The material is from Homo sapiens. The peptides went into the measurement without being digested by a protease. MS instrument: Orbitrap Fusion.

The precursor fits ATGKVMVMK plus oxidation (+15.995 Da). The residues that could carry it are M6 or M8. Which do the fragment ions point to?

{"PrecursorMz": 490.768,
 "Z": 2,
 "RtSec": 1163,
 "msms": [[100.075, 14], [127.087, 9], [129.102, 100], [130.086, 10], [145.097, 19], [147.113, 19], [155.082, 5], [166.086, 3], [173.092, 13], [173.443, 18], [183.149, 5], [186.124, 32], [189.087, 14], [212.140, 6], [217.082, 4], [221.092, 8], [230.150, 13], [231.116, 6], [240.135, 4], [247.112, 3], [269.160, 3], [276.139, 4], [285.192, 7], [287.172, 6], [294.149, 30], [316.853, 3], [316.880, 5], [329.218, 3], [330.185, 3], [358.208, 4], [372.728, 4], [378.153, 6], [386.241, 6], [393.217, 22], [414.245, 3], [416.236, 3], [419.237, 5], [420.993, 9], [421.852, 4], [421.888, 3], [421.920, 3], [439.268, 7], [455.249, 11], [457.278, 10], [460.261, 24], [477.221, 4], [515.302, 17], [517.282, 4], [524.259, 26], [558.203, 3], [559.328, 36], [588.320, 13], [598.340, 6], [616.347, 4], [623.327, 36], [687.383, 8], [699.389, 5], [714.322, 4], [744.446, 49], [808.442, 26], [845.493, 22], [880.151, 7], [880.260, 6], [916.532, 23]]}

It sits on M8: ATGKVMVM(ox)K. The modification must be on M8, not on M6, to fit y3+ at 393.217, b6+ at 588.320 and b7+ at 687.383.

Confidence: 99%
Assigned peaks:
147.11,y1+ +K
294.15,y2+ +M(ox)
393.22,y3+ +V
524.26,y4+ +M
623.33,y5+ +V
808.44,y7+ +GK
455.25,y8++ +T
173.09,b2+ +AT
358.21,b4+ +GK
457.28,b5+ +V
588.32,b6+ +M
687.38,b7+ +V
129.10,y1-H2O+
130.09,y1-NH3+
230.15,y2-CH4SO+
276.14,y2-H2O+
329.22,y3-CH4SO+
460.26,y4-CH4SO+
559.33,y5-CH4SO+
744.45,y7-CH4SO+
845.49,y8-CH4SO+
155.08,b2-H2O+
439.27,b5-H2O+
145.10,a2+
269.16,int(TGK-H2O)
285.19,int(GKV)
287.17,int(TGK)
330.19,int(VMV)
378.15,int(MVM(ox))
386.24,int(TGKV)
416.24,int(GKVM)
477.22,int(VMVM(ox))